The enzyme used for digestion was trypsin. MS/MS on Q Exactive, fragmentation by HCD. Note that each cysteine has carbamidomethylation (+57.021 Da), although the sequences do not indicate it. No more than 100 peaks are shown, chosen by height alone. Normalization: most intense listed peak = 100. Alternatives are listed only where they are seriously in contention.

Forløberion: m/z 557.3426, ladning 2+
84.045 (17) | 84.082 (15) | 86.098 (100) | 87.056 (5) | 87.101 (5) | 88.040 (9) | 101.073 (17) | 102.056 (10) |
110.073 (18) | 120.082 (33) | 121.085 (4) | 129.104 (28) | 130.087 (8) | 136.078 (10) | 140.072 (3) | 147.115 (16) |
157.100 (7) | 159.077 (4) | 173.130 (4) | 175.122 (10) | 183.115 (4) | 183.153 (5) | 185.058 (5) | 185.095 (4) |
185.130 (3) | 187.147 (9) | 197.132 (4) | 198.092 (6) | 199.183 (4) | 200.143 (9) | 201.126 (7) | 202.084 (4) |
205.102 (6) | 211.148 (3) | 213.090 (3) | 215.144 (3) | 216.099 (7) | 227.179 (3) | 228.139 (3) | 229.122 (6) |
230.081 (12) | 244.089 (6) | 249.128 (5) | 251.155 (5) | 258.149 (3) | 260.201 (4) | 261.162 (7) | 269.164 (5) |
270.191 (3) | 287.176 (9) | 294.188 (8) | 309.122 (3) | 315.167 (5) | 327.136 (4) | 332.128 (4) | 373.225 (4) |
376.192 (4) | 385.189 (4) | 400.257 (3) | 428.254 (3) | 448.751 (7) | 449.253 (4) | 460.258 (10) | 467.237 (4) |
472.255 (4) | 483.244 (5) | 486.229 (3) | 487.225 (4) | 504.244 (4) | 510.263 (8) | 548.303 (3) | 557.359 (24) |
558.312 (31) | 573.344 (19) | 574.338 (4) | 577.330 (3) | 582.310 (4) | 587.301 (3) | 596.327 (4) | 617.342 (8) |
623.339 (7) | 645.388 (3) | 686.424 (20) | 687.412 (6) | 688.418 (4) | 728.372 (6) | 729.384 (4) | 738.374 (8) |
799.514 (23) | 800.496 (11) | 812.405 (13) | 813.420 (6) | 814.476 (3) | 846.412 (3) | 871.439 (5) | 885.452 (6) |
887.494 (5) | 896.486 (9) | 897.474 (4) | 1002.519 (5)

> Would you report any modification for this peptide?
None.

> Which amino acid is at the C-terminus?
That is arginine (R).

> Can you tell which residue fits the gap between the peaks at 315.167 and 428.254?
Gap: 113.087 | Match: leucine or isoleucine (L/I) | Residue mass: 113.084

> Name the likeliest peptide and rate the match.
GTGVLILSPTR
Estimated confidence: 99%

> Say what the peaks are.
* 175.122 = y1
* 373.225 = y3
* 460.258 = y4
* 573.344 = y5
* 287.176 = y5^2
* 686.424 = y6
* 799.514 = y7
* 400.257 = y7^2
* 159.077 = b2
* 216.099 = b3
* 315.167 = b4
* 428.254 = b5
* 198.092 = b3-H2O
* 258.149 = int. TGV
* 86.098 = L/I immonium
* 87.101 = L/I immonium M+1

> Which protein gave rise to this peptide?
ATP-dependent RNA helicase DDX18 (DDX18, Q9NVP1), residues 251 to 261.

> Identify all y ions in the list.
y1, y3, y4, y5, y6 and y7.

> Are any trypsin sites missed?
There are none.